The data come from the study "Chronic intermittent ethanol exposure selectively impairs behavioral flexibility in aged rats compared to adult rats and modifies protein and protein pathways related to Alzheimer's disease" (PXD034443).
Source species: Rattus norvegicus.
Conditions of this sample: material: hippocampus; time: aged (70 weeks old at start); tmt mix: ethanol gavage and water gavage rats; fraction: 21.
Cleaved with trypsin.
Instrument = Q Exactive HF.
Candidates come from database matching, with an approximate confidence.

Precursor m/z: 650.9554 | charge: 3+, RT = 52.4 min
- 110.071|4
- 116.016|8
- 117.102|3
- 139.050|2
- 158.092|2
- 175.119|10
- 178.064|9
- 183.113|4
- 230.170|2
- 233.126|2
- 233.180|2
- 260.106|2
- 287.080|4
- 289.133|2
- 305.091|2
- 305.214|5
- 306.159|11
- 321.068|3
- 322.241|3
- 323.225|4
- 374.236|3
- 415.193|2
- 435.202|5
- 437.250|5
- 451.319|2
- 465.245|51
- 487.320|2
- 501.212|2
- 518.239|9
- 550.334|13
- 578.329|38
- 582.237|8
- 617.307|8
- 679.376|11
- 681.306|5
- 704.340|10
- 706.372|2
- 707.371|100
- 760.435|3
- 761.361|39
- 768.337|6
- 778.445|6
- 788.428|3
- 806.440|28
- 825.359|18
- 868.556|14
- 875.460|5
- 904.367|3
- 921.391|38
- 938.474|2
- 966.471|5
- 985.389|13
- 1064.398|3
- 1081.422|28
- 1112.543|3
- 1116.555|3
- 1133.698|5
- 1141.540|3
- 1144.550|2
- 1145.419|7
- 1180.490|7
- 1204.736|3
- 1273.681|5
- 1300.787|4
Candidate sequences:
1. (+304.21)-C(+57.02)IEVC(+57.02)C(+57.02)GSVM(+15.99)EMR (99%)
Modifications: a TMTpro tag on the N-terminus, carbamidomethylation on C1, carbamidomethylation on C5, carbamidomethylation on C6 and oxidation on M10
Calculated monoisotopic mass: 1949.8462 Da
Error: -0.9 ppm
Backbone bonds with an ion: 12 of 12
Stretches of unproven order: none
Labelled peaks: y1+ (175.119), y2+ (306.159), y3+ (435.202), y4+ (582.237), y5+ (681.306), y6+ (768.337), y7+ (825.359), y8+ (985.389), y9+ (1145.419), b1+ (465.245), b2+ (578.329), b3+ (707.371), b4+ (806.440), b5+ (966.471), y1-NH3+ (158.092), y2-NH3+ (289.133), y4-CH4SO+ (518.239), y5-CH4SO+ (617.307), y6-CH4SO+ (704.340), y7-CH4SO+ (761.361), y8-CH4SO+ (921.391), y9-CH4SO+ (1081.422), y10-CH4SO+ (1180.490), b4-H2O+ (788.428), a1+ (437.250), a2+ (550.334), a3+ (679.376), a4+ (778.445), a5+ (938.474), internal VC(+57.02) (260.106), internal C(+57.02)GS-H2O (287.080), internal C(+57.02)GS (305.091), internal C(+57.02)C(+57.02) (321.068), whole tag (305.214)